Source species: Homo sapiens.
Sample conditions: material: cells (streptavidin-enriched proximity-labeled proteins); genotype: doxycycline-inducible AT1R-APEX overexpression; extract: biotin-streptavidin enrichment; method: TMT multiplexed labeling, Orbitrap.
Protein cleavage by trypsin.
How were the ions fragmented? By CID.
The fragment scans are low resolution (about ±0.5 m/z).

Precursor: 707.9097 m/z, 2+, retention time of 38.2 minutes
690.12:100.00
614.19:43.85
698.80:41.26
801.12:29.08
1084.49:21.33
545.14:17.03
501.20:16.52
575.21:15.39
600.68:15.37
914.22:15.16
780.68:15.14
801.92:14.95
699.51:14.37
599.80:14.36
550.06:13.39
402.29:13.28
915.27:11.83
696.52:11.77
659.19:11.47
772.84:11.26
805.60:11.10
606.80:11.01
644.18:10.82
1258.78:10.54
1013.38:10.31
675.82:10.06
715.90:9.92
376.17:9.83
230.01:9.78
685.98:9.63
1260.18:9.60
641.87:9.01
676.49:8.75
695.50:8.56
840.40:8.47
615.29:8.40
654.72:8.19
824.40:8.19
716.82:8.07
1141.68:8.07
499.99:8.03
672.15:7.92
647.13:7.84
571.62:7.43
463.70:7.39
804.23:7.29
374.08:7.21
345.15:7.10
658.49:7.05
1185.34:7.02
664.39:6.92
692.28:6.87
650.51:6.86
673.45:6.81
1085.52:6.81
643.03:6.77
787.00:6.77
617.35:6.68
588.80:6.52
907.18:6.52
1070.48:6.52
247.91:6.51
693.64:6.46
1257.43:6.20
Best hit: (+229.16)-TAVIPETEAVR
Assignment confidence: 99%
Formula: C59[13C]4H108N15[15N]O20
Precursor error: +1.3 ppm
Backbone bonds with an ion: 7 of 10
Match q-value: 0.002
From protein: Bifunctional coenzyme A synthase (COASY, Q13057)
Location: 488-498
Specificity: one end was not made by the enzyme
Order taken from the database: P5-E6, T7-E8, V10-R11
Fragment matches:
ion	m/z
y3	345.15
a2	374.08
b2	402.29
b3	501.20
y5	575.21
b4	614.19
b4 M+1	615.29
prec-H2O²⁺	698.80
y7	801.12
b6	840.40
y8	914.22
y9	1013.38
b8	1070.48
y10	1084.49
y10 M+1	1085.52
b9	1141.68